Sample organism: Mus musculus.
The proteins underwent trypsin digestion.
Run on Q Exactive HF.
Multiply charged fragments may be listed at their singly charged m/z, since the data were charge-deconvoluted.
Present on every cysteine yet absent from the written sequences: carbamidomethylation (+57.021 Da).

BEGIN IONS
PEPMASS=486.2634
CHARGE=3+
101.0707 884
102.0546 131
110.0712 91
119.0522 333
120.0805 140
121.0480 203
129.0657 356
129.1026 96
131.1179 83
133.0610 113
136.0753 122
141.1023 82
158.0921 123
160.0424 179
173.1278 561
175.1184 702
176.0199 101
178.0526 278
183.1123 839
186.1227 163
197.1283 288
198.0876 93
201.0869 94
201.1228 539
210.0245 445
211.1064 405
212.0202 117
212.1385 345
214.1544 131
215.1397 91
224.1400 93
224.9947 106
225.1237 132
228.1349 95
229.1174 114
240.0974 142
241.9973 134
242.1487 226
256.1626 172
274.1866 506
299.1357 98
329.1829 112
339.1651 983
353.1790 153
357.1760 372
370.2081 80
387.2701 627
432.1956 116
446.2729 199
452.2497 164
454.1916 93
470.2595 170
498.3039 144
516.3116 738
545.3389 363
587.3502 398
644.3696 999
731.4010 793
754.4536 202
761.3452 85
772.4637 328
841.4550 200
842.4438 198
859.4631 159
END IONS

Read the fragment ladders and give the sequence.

Precursor m/z = 486.2634, charge = 3+, neutral mass = 1455.768 Da.

In the y series, reading runs from the C-terminus and begins at water plus a proton (19.018):
y1 175.1184: +156.1006 = R
y2 274.1866: +99.0682 = V
y3 387.2701: +113.0835 = L/I
y4 516.3116: +129.0415 = E
y5 587.3502: +71.0386 = A
y6 644.3696: +57.0194 = G
y7 731.4010: +87.0314 = S
y8 859.4631: +128.0621 = Q
Going from the last y ion to the whole peptide (MH+): 597.31 = a gap that this step does not resolve

b series, read from the N-terminus, beginning at a proton (1.007):
b2 229.1174: +228.1101 = a gap that could be D + L/I, or E + V, or M + P
b3 357.1760: +128.0586 = Q
b4 470.2595: +113.0835 = L/I

Joining the ladders at b 470.2595 and y 859.4631: 128.06 = Q

Result: (228.1101 Da)QLQQSGAELVR, incomplete where a mass is shown. Read L as L or I.

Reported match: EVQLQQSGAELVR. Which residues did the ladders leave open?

- EV: calculated 228.111, observed 228.1101
Its calculated mass is 1455.768 Da, and the precursor gives 1455.768.

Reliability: very high
Fragment ions:
* 101.07 = Imm-Q
* 102.05 = a1+
* 129.07 = int GA
* 158.09 = y1-NH3+
* 175.12 = y1+
* 201.09 = int AE
* 201.12 = a2+
* 211.11 = b2-H2O+
* 214.15 = int QL-CO
* 228.13 = int VQ
* 229.12 = b2+
* 242.15 = int QL
* 274.19 = y2+
* 329.18 = a3+
* 339.17 = b3-H2O+
* 357.18 = b3+
* 370.21 = int QLQ
* 387.27 = y3+
* 452.25 = b4-H2O+
* 470.26 = b4+
* 498.30 = y4-H2O+
* 516.31 = y4+
* 587.35 = y5+
* 644.37 = y6+
* 731.40 = y7+
* 841.46 = y8-H2O+
* 859.46 = y8+